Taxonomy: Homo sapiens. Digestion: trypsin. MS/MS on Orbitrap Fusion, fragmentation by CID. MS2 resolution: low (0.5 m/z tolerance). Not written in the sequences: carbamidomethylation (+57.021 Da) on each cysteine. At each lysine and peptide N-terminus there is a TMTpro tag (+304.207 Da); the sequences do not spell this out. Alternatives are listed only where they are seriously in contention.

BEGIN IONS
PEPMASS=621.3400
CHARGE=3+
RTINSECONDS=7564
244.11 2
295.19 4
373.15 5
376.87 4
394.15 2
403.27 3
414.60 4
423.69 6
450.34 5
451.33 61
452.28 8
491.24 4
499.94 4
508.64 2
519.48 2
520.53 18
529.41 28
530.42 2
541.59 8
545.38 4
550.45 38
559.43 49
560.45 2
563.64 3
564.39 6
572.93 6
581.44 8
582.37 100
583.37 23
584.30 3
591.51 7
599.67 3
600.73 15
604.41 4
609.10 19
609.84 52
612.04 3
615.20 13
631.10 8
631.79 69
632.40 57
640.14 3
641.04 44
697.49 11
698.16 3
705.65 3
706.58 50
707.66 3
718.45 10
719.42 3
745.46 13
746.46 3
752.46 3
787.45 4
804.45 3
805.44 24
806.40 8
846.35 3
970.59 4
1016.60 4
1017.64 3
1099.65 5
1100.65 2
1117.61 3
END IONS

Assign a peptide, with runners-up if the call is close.
- WLNSPNTYMK (prob. 0.99)

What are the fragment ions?
451.33 [y1] | 582.37 [y2] | 745.46 [y3] | 529.41 [y6++] | 572.93 [y7++] | 491.24 [b1] | 604.41 [b2] | 718.45 [b3] | 805.44 [b4] | 1016.60 [b6] | 1117.61 [b7] | 559.43 [b7++] | 641.04 [b8++] | 706.58 [b9++] | 520.53 [y6-H2O++] | 787.45 [b4-H2O] | 550.45 [b7-H2O++] | 631.79 [b8-H2O++] | 697.49 [b9-H2O++] | 452.28 [y1 isotope] | 583.37 [y2 isotope] | 719.42 [b3 isotope] | 746.46 [y3 isotope] | 806.40 [b4 isotope] | 1017.64 [b6 isotope]

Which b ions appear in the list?
b1, b2, b3, b4, b6, b7, b8 and b9.